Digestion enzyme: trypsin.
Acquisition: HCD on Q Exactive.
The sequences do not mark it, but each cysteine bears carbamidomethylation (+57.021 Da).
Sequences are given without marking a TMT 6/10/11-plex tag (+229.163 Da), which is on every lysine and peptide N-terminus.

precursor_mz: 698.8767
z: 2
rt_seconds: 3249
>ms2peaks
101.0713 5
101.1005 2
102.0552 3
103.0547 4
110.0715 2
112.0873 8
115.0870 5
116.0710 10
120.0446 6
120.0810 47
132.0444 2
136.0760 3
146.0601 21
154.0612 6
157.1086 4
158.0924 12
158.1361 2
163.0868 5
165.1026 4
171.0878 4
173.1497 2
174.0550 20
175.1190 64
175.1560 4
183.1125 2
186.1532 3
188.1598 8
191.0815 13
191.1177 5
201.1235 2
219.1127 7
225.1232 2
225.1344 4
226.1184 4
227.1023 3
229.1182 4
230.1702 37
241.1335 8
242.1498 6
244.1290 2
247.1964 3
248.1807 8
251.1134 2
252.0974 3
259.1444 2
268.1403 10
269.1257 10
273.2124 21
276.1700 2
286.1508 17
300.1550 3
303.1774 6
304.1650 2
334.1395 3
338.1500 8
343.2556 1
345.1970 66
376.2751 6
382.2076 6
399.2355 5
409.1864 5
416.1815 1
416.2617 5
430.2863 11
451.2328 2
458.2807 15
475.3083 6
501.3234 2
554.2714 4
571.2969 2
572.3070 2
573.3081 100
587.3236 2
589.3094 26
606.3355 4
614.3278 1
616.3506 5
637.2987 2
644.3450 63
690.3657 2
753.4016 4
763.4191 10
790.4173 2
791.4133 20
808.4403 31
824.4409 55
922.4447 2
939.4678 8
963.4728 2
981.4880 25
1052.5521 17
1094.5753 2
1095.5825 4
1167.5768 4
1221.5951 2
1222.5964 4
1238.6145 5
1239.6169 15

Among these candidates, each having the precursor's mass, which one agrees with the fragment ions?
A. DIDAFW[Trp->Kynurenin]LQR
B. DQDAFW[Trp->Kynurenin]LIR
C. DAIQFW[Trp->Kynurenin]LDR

A
Looking at matched b and y ions, we get 15 for A, 3 for B and 3 for C.

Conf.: probable, 90%
What each peak is: {"y1": 175.12, "y2": 303.18, "y3": 416.26, "y4": 606.34, "y5": 753.40, "y6": 824.44, "y7": 939.47, "y8": 1052.55, "b1": 345.20, "b2": 458.28, "b3": 573.31, "b4": 644.35, "b5": 791.41, "b6": 981.49, "b7": 1094.58, "y1-H2O": 157.11, "y1-NH3": 158.09, "y2-NH3": 286.15, "y3-NH3": 399.24, "y4-NH3": 589.31, "y7-NH3": 922.44, "b6-H2O": 963.47, "a2": 430.29, "a4": 616.35, "a5": 763.42, "precursor-NH3++": 690.37, "int AF-CO": 191.12, "int ID-CO": 201.12, "int AF": 219.11, "int ID": 229.12, "int LQ": 242.15, "int W[Trp->Kynurenin]L-CO": 276.17, "int IDA": 300.16, "int W[Trp->Kynurenin]L": 304.17, "int DAF": 334.14, "int FW[Trp->Kynurenin]": 338.15, "int AFW[Trp->Kynurenin]": 409.19, "int FW[Trp->Kynurenin]L": 451.23, "Imm-Q": 101.07, "Imm-R-NH3": 112.09, "Imm-F": 120.08, "whole tag": 230.17}